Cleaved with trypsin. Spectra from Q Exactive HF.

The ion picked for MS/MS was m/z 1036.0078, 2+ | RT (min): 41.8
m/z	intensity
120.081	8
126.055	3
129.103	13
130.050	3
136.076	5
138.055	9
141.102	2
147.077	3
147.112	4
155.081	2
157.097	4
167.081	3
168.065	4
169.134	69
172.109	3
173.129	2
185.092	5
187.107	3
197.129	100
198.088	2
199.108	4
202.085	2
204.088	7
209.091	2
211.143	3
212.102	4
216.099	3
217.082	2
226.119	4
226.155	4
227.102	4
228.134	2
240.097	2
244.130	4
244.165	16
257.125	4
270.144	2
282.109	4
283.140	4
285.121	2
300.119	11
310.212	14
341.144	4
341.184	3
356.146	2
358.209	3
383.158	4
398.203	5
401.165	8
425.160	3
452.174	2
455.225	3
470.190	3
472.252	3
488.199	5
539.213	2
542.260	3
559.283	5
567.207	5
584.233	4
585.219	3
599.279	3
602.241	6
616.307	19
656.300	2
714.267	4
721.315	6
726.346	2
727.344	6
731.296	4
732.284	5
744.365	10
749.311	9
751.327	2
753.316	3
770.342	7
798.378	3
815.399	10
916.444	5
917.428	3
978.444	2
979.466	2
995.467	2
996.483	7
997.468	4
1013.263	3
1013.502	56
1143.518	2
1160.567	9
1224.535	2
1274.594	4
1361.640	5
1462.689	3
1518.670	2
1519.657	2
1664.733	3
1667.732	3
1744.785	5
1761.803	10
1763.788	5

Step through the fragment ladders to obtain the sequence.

A precursor at m/z 1036.0078 with charge 2+ means a neutral mass of 2070.001 Da.

y-ion ladder, read starting at the C-terminus, from H2O plus a proton (19.018):
y1 147.112: +128.094 = K
y2 244.165: +97.053 = P
y3 358.209: +114.044 = N
y4 472.252: +114.043 = N
y5 559.283: +87.031 = S
y6 616.307: +57.024 = G
y7 744.365: +128.058 = Q
y8 815.399: +71.034 = A
y9 916.444: +101.045 = T
y10 1013.502: +97.058 = P
y11 1160.567: +147.065 = F
y12 1274.594: +114.027 = N
y13 1361.640: +87.046 = S
y14 1462.689: +101.049 = T
y16 1664.733: +202.044 = a gap (could be D + S, in either order)
y17 1761.803: +97.070 = P
Whole peptide (MH+) minus the last y ion: 309.21 = an unresolved gap

b ions read from the N-terminal end; the starting point is a proton (1.007):
b2 197.129: +196.122 = a gap (could be P + V, in either order)
b3 310.212: +113.083 = L/I

That gives [196.122 Da]LP[202.044 Da]TSNFPTAQGSNNPK; these steps do not settle the rest. Leu and Ile weigh the same, so both are written L.

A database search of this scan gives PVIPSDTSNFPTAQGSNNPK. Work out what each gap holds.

Gap 196.122 -> PV (196.121)
Gap 202.044 -> SD (202.059)
Total: 2070.002 Da calculated, 2070.001 Da from the precursor.

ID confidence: 98%
Ion assignments: 147.112 = y1, 244.165 = y2, 358.209 = y3, 472.252 = y4, 559.283 = y5, 616.307 = y6, 744.365 = y7, 815.399 = y8, 916.444 = y9, 1013.502 = y10, 1160.567 = y11, 1274.594 = y12, 1361.640 = y13, 1462.689 = y14, 1664.733 = y16, 1761.803 = y17, 197.129 = b2, 310.212 = b3, 129.103 = y1-H2O, 226.155 = y2-H2O, 341.184 = y3-NH3, 455.225 = y4-NH3, 542.260 = y5-NH3, 599.279 = y6-NH3, 726.346 = y7-H2O, 727.344 = y7-NH3, 798.378 = y8-NH3, 996.483 = y10-NH3, 1744.785 = y17-NH3, 169.134 = a2, 157.097 = internal-PS-CO, 167.081 = internal-PS-H2O, 185.092 = internal-PS, 199.108 = internal-PT, 211.143 = internal-IP, 212.102 = internal-NP, 217.082 = internal-DT, 257.125 = internal-AQG, 270.144 = internal-PTA, 282.109 = internal-PSD-H2O, 300.119 = internal-PSD, 398.203 = internal-PTAQ, 401.165 = internal-PSDT, 488.199 = internal-PSDTS, 602.241 = internal-PSDTSN, 120.081 = imm. F